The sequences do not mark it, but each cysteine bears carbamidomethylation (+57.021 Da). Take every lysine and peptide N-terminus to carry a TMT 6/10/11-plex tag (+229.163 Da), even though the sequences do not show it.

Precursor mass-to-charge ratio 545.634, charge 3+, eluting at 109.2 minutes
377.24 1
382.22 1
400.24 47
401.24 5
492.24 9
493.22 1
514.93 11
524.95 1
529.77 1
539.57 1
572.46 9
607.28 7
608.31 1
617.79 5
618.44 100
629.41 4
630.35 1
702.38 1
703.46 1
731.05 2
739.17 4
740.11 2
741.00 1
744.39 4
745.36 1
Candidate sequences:
1) FN[+0.9840]DGKVDPAGR 98%
Modified residues: deamidation on N2 | Calculated mass: 1633.8830 Da | Source protein: Regucalcin (Rgn, Q03336) | Protein's organism: Rattus norvegicus
Peak annotations: 400.24 y4, 401.24 y4 M+1, 492.24 b2, 493.22 b2 M+1, 514.93 y8++, 572.46 y9++, 607.28 b3, 608.31 b3 M+1, 618.44 b7++, 731.05 b10++

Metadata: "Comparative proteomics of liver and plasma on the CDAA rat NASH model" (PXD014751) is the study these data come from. Source species: Rattus norvegicus. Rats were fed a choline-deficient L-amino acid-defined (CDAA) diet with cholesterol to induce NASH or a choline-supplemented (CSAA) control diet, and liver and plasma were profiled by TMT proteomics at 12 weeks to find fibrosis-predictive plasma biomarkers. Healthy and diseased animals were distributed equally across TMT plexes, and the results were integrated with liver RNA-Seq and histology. Conditions of this sample: strain: Han Wistar (RjHan:WI); time: 12 weeks on diet; diet: CDAA and CSAA animals mixed in one TMT plex. The protease used was trypsin. The fragmentation method was CID, and the measurements were made on Orbitrap Fusion Lumos. Expect fragment mass errors of up to 0.5 m/z.